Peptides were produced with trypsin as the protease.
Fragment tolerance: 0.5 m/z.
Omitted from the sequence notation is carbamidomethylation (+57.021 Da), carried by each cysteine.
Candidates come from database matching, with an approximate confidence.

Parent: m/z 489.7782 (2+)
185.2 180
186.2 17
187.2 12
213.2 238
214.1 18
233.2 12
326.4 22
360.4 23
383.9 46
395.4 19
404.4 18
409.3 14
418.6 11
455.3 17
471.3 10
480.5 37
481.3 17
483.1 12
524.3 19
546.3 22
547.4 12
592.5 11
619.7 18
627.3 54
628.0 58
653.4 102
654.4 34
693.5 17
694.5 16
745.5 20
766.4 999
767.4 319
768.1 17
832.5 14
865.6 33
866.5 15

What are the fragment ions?
409.3: y3+ +YVK
653.4: y5+ +ED
766.4: y6+ +I
383.9: y6++
865.6: y7+ +V
213.2: b2+ +IV
326.4: b3+ +I
832.5: b7+
185.2: a2+
654.4: y5+ isotope
767.4: y6+ isotope
866.5: y7+ isotope

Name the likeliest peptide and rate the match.
  IVIEDYVK: almost certain, 99%

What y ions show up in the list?
y3, y5, y6 and y7.